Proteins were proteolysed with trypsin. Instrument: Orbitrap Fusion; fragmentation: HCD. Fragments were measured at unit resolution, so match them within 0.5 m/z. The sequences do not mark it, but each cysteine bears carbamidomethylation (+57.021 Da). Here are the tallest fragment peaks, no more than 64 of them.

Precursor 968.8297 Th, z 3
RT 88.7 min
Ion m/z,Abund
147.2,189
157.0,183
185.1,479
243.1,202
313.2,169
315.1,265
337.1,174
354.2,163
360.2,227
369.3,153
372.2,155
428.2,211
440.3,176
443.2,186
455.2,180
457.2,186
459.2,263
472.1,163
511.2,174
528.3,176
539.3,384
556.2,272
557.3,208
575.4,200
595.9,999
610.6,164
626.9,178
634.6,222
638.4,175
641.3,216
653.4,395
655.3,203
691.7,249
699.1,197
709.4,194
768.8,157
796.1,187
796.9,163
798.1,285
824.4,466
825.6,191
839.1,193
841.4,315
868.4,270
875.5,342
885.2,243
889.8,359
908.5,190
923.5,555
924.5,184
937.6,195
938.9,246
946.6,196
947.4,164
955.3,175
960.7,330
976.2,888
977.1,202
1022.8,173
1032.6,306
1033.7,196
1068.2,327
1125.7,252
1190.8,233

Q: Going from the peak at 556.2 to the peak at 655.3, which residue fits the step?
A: Peak-to-peak difference 99.1; matches valine (V), residue mass 99.1.

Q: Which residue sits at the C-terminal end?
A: R, arginine.

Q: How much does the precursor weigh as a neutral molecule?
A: From (m/z − 1.00728) × 3 we get 2903.467 Da.

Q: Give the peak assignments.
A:
185.1,b2
360.2,y3
428.2,b4
459.2,y4
528.3,a5
556.2,b5
595.9,y11++
653.4,y12++
655.3,b6
709.4,y6
796.1,y15++
824.4,y7
825.6,y7 13C
841.4,b8
889.8,y17++
923.5,y8
924.5,y8 13C
976.2,y19++
1032.6,y20++
1068.2,y21++
1125.7,y22++
1190.8,y11

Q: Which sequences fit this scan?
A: IAENQVDALGDTSTLADPAVVDHLVANR, 99%

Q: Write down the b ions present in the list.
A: b2, b4, b5, b6 and b8.